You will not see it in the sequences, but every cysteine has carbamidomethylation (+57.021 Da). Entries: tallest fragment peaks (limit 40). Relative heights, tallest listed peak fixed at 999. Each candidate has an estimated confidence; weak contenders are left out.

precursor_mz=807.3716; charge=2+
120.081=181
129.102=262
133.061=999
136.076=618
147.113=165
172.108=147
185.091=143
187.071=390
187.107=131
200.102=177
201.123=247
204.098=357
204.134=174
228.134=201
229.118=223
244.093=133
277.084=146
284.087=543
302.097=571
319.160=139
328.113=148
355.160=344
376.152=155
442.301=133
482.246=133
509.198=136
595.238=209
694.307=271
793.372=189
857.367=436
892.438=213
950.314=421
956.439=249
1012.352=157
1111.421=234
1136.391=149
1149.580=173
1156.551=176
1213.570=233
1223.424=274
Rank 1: EGDVGSLVYVM(ox)EDGK, probability 99%
Modified residues: oxidation on M11 | Elemental formula: C68H108N16O27S | Calculated mass: 1612.7291 Da | Precursor mass error: -0.3 ppm | Bond coverage: 11 of 14 | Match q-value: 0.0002 | Protein match: cGMP-dependent protein kinase 1 (PRKG1, Q13976) | Residues: 133-147 | Order taken from the database: E1-G2, S6-L7, M11-E12
Annotated peaks: 129.102: y1-H2O, 136.076: imm Y, 147.113: y1, 187.071: b2, 187.107: y2-NH3, 201.123: int(SL), 204.134: y2, 277.084: int(M(ox)E), 284.087: b3-H2O, 302.097: b3, 319.160: y3, 376.152: int(VM(ox)E), 595.238: y5, 694.307: y6, 793.372: y7-CH4SO, 857.367: y7, 892.438: y8-CH4SO, 956.439: y8, 1149.580: y11-CH4SO, 1156.551: y10, 1213.570: y11

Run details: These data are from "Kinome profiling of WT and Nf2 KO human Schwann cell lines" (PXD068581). Origin (species): Homo sapiens. Sample conditions: strain: hTERT ipn02.3 2lambda Schwann cell line; material: cultured Schwann cells; genotype: NF2 knockout; clone: NF2 knockout clone 3; medium: DMEM with 10% fetal bovine serum; extract: multiplexed kinase inhibitor bead (MIB) enrichment. Cleavage enzyme: trypsin. The fragmentation method was HCD, and the measurements were made on Q Exactive HF.